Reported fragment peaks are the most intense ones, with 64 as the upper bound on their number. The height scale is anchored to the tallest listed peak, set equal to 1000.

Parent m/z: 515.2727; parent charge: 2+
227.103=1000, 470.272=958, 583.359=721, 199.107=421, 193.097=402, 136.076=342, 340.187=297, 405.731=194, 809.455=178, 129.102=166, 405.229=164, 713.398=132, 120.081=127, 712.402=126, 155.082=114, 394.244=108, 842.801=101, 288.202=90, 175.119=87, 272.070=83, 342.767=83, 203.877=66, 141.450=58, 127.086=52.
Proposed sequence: GYPELPTPR (99%)
PTMs: none
Chemical formula: C47H72N12O14
Backbone bonds with an ion: 5 of 8
Organism: Homo sapiens
Order not fixed by the main ion series: G1-Y2, P6-P8
Identified fragments:
136.076 immonium Y
175.119 y1
193.097 a2
199.107 internal PT
227.103 internal PE
340.187 internal PEL
405.229 y7++
470.272 y4
583.359 y5
712.402 y6
809.455 y7

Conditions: Species sampled: Homo sapiens. Ions fragmented via HCD.